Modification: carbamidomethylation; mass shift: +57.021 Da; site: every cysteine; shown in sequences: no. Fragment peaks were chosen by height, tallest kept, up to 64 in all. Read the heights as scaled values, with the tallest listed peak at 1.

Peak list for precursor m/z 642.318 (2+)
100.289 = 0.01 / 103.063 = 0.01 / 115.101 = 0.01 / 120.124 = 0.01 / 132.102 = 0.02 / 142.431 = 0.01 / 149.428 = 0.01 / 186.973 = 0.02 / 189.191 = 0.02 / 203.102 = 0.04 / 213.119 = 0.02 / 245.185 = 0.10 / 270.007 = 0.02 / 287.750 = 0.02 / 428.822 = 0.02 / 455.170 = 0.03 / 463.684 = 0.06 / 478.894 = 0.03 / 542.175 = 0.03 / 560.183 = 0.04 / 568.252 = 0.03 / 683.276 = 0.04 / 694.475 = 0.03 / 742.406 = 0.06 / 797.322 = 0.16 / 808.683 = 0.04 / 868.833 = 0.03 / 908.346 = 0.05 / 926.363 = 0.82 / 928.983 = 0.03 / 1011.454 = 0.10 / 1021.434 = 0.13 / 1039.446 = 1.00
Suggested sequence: HPDAFDNELIL 99%
PTMs: none | Formula: C58H86N14O19 | Calculated mass: 1282.6194 Da | Matched intensity: 83% | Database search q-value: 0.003 | Protein match: Uridine-cytidine kinase 2 (UCK2, Q9BZX2) | Precursor neutral mass: 1282.621 Da
Ion assignments: 132.102 [y1] | 245.185 [y2] | 568.252 [b5] | 683.276 [b6] | 797.322 [b7] | 926.363 [b8] | 463.684 [b8++] | 1039.446 [b9] | 908.346 [b8-H2O] | 455.170 [b8-NH3++] | 1021.434 [b9-H2O] | 1011.454 [a9]

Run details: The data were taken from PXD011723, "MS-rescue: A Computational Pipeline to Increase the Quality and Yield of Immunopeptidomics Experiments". The biological material was derived from Homo sapiens. No enzymatic digestion preceded the measurement of these peptides. MS/MS acquired on Orbitrap Fusion Lumos.